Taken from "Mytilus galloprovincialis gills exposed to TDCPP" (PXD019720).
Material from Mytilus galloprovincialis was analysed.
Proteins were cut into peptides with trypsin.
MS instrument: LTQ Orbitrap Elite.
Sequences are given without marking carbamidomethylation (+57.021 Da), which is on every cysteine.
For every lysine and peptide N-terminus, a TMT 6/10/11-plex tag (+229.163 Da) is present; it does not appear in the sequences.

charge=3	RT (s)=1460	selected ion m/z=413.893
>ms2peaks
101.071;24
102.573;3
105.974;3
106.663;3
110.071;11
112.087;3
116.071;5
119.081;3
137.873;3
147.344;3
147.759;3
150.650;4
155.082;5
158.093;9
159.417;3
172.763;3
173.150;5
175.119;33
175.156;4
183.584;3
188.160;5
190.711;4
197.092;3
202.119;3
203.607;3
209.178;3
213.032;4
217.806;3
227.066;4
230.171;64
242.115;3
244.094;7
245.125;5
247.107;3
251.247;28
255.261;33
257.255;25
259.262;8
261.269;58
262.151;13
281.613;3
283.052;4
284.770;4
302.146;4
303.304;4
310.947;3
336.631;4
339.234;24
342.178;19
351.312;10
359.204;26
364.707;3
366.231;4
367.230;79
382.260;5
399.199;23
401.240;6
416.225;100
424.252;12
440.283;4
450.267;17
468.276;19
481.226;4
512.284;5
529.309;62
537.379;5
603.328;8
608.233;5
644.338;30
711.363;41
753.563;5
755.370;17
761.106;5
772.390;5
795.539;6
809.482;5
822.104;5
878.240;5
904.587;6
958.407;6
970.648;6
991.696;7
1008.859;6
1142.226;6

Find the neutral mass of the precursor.
The calculation (m/z − 1.00728) × 3 returns 1238.657 Da.

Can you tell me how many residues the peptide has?
9 residues in total.

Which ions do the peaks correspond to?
{"y1 +R": 175.119, "y2 +S": 262.151, "y3 +P": 359.204, "y4 +G": 416.225, "y5 +L": 529.309, "y6 +D": 644.338, "y7 +Q": 772.390, "b1 +H": 367.230, "b2 +T": 468.276, "b4 +QD": 711.363, "y1-NH3": 158.093, "y2-NH3": 245.125, "y3-NH3": 342.178, "y4-NH3": 399.199, "y5-NH3": 512.284, "y7-NH3": 755.370, "b2-H2O": 450.267, "a1": 339.234, "a2": 440.283, "int. GP": 155.082, "int. GPS": 242.115, "int. QD": 244.094, "Q immonium": 101.071, "H immonium": 110.071, "R-NH3 immonium": 112.087, "whole tag": 230.171}

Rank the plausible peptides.
HTQDLGPSR
Match confidence: confident